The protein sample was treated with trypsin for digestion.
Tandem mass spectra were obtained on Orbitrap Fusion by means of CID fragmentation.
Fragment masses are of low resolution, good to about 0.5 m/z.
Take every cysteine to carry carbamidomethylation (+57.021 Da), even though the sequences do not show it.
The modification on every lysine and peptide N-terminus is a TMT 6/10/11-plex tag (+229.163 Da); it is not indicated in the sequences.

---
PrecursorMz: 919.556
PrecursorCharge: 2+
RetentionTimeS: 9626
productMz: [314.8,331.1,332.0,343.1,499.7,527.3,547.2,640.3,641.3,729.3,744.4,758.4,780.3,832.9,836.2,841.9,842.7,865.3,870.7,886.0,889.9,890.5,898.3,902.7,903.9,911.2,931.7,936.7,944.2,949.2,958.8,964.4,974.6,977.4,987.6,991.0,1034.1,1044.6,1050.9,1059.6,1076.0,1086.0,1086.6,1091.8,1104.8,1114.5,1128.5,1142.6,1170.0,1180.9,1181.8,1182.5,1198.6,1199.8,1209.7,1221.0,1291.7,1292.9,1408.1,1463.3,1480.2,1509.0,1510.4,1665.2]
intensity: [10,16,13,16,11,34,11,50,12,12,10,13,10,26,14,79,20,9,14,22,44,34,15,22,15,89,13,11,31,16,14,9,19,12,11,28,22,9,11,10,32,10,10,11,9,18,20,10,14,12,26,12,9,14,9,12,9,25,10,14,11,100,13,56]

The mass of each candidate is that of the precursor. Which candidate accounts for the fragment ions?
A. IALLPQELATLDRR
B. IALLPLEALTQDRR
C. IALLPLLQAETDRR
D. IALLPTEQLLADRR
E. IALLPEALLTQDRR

Answer C: IALLPLLQAETDRR. Counting the matched b and y ions gives 7 for A, 7 for B, 9 for C, 6 for D and 7 for E.

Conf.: high
Explained peaks: y2 331.1, b1 343.1, b3 527.3, y4 547.2, b4 640.3, b4 isotope 641.3, y6-H2O 729.3, b8 1091.8, y10 1198.6, b10 1291.7